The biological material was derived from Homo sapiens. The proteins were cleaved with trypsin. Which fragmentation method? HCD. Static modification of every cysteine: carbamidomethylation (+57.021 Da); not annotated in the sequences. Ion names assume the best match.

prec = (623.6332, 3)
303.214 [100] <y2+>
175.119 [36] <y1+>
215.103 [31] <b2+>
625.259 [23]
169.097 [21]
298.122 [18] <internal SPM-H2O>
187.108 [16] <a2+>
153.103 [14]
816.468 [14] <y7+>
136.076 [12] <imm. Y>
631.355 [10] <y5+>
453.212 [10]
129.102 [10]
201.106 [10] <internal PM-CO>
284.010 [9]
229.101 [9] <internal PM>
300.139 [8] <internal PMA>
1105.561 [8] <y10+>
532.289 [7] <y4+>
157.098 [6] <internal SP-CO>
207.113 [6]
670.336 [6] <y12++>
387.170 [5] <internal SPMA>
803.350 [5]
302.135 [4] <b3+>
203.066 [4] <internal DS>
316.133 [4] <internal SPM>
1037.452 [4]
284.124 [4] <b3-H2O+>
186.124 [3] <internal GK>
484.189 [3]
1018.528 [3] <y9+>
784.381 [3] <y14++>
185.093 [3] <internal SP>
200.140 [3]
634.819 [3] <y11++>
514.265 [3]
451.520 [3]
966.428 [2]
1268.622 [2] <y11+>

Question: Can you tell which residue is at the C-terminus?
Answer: Arginine (R).

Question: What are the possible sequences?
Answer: VDSPMAYSSN[Deamidated]GKVNDKR, probability 0.99

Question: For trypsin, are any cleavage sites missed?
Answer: 2, after K12 and K16.

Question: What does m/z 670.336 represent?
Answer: What appears at m/z 670.336 is y12++, namely the last 12 residues (AYSSNGKVNDKR), charge 2+.

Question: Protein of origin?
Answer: Occludin (OCLN, Q16625), residues 319 to 335.

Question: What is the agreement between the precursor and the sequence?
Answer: We calculate m/z 623.6318, so the error is +2.3 ppm.